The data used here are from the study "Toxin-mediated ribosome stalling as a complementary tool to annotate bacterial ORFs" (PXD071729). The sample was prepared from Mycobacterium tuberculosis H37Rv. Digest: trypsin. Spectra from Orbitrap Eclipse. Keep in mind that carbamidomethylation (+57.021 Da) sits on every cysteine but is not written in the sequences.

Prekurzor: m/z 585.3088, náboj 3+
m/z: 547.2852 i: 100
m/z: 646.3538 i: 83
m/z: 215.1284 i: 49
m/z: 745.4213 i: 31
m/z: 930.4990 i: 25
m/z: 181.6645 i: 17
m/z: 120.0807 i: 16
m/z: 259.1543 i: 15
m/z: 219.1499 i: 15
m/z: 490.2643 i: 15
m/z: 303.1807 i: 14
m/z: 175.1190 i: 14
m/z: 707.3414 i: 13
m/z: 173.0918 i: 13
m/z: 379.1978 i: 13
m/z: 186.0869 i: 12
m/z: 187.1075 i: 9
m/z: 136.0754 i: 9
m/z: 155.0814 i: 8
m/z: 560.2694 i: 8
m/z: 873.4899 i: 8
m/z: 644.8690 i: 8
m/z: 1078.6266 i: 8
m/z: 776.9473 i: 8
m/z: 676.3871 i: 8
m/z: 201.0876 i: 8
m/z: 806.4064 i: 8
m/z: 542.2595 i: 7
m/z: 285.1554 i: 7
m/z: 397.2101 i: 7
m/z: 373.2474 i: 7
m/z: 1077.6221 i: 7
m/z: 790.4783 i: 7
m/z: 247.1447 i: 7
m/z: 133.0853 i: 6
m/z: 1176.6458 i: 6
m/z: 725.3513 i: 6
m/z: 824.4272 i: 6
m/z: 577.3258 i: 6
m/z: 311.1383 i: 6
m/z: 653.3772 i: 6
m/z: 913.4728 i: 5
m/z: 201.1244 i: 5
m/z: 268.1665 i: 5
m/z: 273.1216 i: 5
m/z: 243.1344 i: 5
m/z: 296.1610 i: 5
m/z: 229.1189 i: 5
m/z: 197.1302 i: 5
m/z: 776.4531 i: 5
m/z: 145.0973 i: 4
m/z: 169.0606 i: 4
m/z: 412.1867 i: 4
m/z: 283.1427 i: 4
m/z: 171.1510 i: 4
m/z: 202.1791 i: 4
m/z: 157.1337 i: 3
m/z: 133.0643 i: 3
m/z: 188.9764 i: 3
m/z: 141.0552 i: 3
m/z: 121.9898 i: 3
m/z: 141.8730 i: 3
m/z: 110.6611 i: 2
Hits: {"ELATYFVGQVVGSLDR": "99%"}
Chemical formula: C79H124N20O25 | Calculated mass: 1752.9046 Da | Intensity explained: 65% | Bonds covered: 10 of 15 | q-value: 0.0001 | Source protein: Putative monooxygenase Rv1533 (Rv1533, O06179) | Residues whose order the peaks leave open: E1-L2, A3-Y5, S13-D15
Peak annotations:
y5+ 547.2852
y6+ 646.3538
y7+ 745.4213
y9+ 930.4990
Imm-F 120.0807
int(FV-CO) 219.1499
y4+ 490.2643
y1+ 175.1190
b6-H2O+ 707.3414
int(AT) 173.0918
int(GQ) 186.0869
Imm-Y 136.0754
int(AT-H2O) 155.0814
b5-H2O+ 560.2694
y8+ 873.4899
b7-H2O+ 806.4064
int(VGQ) 285.1554
b4-H2O+ 397.2101
int(FV) 247.1447
y11+ 1176.6458
b6+ 725.3513
b7+ 824.4272
int(YF) 311.1383
y9-NH3+ 913.4728
int(SL) 201.1244
y2-NH3+ 273.1216
b2+ 243.1344
b3-H2O+ 296.1610
int(LD) 229.1189
int(AT-CO) 145.0973
int(TYF) 412.1867
int(YF-CO) 283.1427